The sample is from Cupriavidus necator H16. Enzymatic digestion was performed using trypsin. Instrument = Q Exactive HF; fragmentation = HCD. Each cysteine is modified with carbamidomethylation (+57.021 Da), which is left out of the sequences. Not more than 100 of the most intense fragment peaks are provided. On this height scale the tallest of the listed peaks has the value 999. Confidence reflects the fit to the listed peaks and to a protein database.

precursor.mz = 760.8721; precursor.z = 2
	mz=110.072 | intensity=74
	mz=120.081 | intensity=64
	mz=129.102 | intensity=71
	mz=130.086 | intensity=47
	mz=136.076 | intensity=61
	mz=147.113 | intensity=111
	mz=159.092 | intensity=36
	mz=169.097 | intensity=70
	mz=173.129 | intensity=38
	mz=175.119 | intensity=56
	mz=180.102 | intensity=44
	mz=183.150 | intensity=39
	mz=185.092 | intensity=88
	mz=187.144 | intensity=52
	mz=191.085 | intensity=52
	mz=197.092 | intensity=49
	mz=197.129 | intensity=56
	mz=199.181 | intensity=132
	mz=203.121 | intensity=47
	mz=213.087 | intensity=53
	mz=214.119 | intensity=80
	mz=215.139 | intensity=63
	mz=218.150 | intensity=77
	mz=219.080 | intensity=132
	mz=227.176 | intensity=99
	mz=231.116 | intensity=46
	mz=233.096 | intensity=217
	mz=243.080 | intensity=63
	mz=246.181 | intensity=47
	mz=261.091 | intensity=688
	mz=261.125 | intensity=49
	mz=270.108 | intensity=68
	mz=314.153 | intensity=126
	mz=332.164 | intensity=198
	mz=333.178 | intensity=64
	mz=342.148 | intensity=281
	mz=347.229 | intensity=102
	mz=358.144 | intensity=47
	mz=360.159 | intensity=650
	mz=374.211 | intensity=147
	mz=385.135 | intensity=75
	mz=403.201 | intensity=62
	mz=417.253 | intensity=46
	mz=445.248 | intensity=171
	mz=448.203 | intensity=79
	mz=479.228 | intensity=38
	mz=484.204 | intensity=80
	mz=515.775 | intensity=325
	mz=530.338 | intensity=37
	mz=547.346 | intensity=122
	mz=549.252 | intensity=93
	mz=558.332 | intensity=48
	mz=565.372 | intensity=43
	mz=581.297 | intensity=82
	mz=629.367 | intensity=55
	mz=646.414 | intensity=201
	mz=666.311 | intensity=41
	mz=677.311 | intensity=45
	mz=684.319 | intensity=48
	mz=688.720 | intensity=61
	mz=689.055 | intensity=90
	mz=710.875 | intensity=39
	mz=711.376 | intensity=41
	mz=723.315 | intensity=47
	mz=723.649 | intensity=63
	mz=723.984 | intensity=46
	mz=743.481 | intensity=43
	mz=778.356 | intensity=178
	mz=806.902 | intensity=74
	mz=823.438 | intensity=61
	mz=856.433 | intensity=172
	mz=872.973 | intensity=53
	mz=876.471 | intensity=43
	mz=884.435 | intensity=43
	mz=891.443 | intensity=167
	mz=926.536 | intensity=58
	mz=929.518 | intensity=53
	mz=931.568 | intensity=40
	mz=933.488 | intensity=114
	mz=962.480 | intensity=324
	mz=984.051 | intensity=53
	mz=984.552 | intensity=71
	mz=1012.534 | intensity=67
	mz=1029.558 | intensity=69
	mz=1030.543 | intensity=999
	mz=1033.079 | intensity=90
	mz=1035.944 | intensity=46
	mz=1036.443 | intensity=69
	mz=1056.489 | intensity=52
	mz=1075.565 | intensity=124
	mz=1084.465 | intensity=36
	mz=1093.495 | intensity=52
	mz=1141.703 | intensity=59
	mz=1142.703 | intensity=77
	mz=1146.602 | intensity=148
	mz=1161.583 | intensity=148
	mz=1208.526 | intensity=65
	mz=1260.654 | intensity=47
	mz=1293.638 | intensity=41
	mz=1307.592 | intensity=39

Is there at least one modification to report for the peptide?
Yes, the peptide is modified: deamidation on N8.

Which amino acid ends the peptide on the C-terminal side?
K (lysine).

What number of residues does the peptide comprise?
The peptide is 14 residues long.

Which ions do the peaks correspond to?
147.11: y1
246.18: y2
347.23: y3
547.35: y5
646.41: y6
876.47: y8
933.49: y9
1030.54: y10
515.78: y10++
1161.58: y11
581.30: y11++
1260.65: y12
261.09: b2
360.16: b3
129.10: y1-H2O
130.09: y1-NH3
1012.53: y10-H2O
243.08: b2-H2O
342.15: b3-H2O
233.10: a2
332.16: a3
187.14: internal-IT-CO
197.13: internal-IT-H2O
203.12: internal-MV-CO
215.14: internal-IT
231.12: internal-MV
270.11: internal-PGD
385.14: internal-PGDN(deam)
484.20: internal-PGDN(deam)V

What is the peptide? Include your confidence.
* EMVMPGDN(deam)VSITVK (confidence 0.98)

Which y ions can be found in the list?
y1, y2, y3, y5, y6, y8, y9, y10, y11 and y12.